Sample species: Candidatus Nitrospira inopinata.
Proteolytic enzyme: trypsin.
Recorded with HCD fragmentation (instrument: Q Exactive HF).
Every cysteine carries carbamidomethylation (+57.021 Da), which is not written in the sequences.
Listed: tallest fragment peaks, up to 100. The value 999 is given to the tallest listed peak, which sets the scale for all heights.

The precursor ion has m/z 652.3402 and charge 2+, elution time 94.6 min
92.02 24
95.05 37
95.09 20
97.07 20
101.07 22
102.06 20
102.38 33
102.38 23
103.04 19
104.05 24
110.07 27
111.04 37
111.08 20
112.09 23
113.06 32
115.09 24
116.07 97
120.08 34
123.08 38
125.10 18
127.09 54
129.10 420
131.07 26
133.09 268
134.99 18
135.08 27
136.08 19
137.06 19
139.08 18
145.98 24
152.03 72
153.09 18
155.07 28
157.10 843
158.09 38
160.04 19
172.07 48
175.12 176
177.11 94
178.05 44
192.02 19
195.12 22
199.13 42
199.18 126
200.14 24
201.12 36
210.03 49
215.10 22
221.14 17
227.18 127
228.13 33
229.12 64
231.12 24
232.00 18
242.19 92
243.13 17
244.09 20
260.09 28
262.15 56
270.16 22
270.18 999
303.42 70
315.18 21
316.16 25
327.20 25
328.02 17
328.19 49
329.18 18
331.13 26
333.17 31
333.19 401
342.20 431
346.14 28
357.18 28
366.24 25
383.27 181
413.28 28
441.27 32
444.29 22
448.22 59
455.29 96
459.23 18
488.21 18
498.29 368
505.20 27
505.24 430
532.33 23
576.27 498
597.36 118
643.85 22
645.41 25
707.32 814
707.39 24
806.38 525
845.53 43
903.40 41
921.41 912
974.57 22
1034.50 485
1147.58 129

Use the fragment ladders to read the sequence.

Converting the precursor at m/z 652.3402 (2+) to neutral mass gives 1302.666 Da.

y series | from C-terminus | start H2O + H+ (19.018):
y1 175.12: +156.10 = R
y2 262.15: +87.03 = S
y3 333.19: +71.04 = A
y4 448.22: +115.03 = D
y5 505.24: +57.02 = G
y6 576.27: +71.03 = A
y7 707.32: +131.05 = M
y8 806.38: +99.06 = V
y9 921.41: +115.03 = D
y10 1034.50: +113.09 = L/I
y11 1147.58: +113.08 = L/I
From the final y ion to the whole peptide (MH+): 156.09 = tentatively R, or G + V, order unknown

For the b series, read from the N-terminus and start from a proton (1.007):
b ion 157.10: +156.09 = tentatively R, or G + V, order unknown
b ion 270.18: +113.08 = L/I
b ion 383.27: +113.09 = L/I
b ion 498.29: +115.02 = D
b ion 597.36: +99.07 = V

From these steps alone: <gap 156.09>LLDVMAGDASR. Each L may be isoleucine.

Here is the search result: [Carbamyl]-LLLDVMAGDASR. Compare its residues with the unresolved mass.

- [Carbamyl]-L: calculated 156.090, observed 156.09
Calculated mass 1302.660 Da; observed 1302.666 Da.

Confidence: 90%
What each peak is:
270.18  b2
921.41  y9
157.10  b1
707.32  y7
806.38  y8
576.27  y6
1034.50  y10
342.20  internal LLD
505.24  y5
129.10  a1
333.19  y3
498.29  b4
383.27  b3
175.12  y1
1147.58  y11
227.18  internal LL
199.18  internal LL-CO
597.36  b5
242.19  a2
229.12  internal LD
448.22  y4
262.15  y2
328.19  internal LDV
903.40  y9-H2O
158.09  y1-NH3
201.12  internal LD-CO
441.27  internal LLDV
346.14  internal DVM
331.13  internal GDAS
316.16  y3-NH3
231.12  internal VM
104.05  immonium M
112.09  immonium R-NH3
215.10  internal DV
315.18  y3-H2O
244.09  internal AGD
459.23  internal LDVM
488.21  y5-NH3